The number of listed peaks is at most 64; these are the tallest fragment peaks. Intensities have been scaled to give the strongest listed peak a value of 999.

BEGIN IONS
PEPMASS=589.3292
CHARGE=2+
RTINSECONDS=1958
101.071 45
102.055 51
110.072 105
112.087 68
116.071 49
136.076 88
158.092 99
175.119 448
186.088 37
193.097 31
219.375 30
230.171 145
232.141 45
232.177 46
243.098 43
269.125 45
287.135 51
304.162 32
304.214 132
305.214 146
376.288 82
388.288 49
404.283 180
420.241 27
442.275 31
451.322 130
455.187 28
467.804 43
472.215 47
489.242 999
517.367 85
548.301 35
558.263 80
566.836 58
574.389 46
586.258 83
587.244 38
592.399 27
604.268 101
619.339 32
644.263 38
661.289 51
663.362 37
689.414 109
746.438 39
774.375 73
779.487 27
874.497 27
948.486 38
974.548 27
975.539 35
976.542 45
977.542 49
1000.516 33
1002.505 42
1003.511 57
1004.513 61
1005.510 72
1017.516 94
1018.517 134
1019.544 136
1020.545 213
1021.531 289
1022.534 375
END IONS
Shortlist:
* [+304.2071]-VLGN[+0.9840]GQER | confident, 99%
Formula: C43[13C]7H85N13[15N]2O17; Error: +1.3 ppm; Matched intensity: 49%; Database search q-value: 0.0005
Peaks accounted for:
175.119	y1
304.162	y2
489.242	y4
604.268	y5
661.289	y6
774.375	y7
404.283	b1
517.367	b2
574.389	b3
689.414	b4
746.438	b5
874.497	b6
158.092	y1-NH3
287.135	y2-NH3
472.215	y4-NH3
586.258	y5-H2O
587.244	y5-NH3
644.263	y6-NH3
376.288	a1
186.088	int GQ
101.071	imm(Q)
102.055	imm(E)
112.087	imm(R-NH3)
305.214	whole tag

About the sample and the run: The sample was taken from Arabidopsis thaliana. Sample details: material: seedlings; medium: MS solid medium. The protease here was trypsin. Acquisition details: instrument Q Exactive HF, fragmentation HCD.